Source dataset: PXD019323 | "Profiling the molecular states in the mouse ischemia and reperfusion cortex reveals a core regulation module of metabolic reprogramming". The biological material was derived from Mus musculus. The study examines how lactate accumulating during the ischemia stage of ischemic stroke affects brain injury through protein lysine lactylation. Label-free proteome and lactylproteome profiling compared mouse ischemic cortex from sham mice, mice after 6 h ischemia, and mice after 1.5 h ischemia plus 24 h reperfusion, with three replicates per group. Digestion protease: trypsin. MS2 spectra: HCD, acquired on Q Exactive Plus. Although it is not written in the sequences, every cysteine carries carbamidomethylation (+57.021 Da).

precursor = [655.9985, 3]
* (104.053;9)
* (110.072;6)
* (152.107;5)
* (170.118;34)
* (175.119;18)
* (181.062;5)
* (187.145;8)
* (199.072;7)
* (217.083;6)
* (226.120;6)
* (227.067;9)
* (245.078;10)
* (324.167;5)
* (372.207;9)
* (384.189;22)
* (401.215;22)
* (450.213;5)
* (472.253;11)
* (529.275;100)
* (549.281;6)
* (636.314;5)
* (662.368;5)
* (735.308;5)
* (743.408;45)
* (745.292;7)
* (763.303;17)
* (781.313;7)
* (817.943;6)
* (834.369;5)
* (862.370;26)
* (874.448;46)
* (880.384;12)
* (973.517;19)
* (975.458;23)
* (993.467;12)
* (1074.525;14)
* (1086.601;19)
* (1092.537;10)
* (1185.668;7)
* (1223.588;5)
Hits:
1) EDSPQSHVLVMK(+86.04)GAPER [strong]
Calculated monoisotopic mass: 1964.9626 Da
Precursor error: +5.6 ppm
Protein: Sodium/potassium-transporting ATPase subunit alpha-2 (Atp1a2, Q6PIE5)
Residues the ladder does not order: E1-D2, P4-H7, P15-E16
Peak assignments: M immonium (104.05), H immonium (110.07), y1 (175.12), a2 (217.08), PQ internal (226.12), b2-H2O (227.07), b2 (245.08), SHV internal (324.17), y6(2+) (372.21), y3-NH3 (384.19), y3 (401.22), PQSH internal (450.21), y4 (472.25), y5 (529.28), PQSHV internal (549.28), PQSHVL internal (662.37), y6 (743.41), b7-H2O (763.30), b7 (781.31), y14(2+) (817.94), b8-H2O (862.37), y7 (874.45), b8 (880.38), y8 (973.52), b9-H2O (975.46), b9 (993.47), b10-H2O (1074.53), y9 (1086.60), b10 (1092.54), y10 (1185.67), b11 (1223.59)